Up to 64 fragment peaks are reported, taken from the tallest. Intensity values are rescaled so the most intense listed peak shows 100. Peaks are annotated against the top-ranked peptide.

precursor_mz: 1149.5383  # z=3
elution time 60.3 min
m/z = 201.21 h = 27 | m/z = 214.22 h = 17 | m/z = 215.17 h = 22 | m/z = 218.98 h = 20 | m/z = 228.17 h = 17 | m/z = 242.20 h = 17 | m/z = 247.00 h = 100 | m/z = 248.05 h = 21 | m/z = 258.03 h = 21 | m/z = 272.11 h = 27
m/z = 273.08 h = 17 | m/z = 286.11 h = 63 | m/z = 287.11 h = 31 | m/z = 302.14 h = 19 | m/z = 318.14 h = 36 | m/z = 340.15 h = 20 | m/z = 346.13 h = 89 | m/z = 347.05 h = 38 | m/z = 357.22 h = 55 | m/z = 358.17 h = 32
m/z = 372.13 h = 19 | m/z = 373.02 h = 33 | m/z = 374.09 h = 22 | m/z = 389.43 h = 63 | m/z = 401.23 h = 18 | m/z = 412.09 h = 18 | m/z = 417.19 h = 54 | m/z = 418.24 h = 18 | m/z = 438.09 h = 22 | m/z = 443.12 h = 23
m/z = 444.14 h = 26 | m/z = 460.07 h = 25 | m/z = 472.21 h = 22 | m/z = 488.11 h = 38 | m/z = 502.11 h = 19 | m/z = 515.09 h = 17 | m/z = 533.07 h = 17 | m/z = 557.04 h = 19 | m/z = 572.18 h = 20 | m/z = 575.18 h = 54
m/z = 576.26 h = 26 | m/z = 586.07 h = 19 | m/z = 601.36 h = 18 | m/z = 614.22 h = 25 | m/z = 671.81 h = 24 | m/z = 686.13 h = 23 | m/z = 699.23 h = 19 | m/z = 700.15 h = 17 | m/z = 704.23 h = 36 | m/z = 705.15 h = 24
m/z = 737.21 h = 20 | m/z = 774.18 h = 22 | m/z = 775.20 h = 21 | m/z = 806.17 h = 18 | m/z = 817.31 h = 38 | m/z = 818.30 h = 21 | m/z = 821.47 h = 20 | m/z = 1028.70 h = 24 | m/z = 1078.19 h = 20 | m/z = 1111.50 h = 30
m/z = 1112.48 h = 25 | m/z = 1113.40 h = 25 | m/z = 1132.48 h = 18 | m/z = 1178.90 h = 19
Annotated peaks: y3 at 438.09, y5 at 704.23, y6 at 817.31, y8 at 1111.50, y14^2 at 821.47, b2 at 247.00, b3 at 346.13, b4 at 417.19, b5 at 488.11, b8 at 774.18, a2 at 218.98, a3 at 318.14, y4 or b6 at 575.18, b4 iso1 at 418.24, y6 iso1 at 818.30, y8 iso1 at 1112.48
Top hit: MDVAASQAFTAEAVNIGEGISSADMYIEHYQK - high
Mods: none
Molecular formula: C149H228N38O52S2
Theoretical neutral mass: 3445.5806 Da
Share of listed intensity explained: 35%
Bond coverage: 10 of 31
Taxon: Bacillus subtilis
Order not shown by the fragments: M1-D2, S6-A8, F9-E18, G19-D24, M25-Y26, E28-H29, Y30-K32

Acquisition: Organism: Bacillus subtilis subsp. subtilis NCIB 3610 = ATCC 6051 = DSM 10. Conditions of this sample: strain: NCIB 3610; material: pellicle biofilm cells; time: 28 h. Enzymatic digestion was performed using trypsin. Fragment ions were generated by HCD. MS2 resolution: low (0.5 m/z tolerance).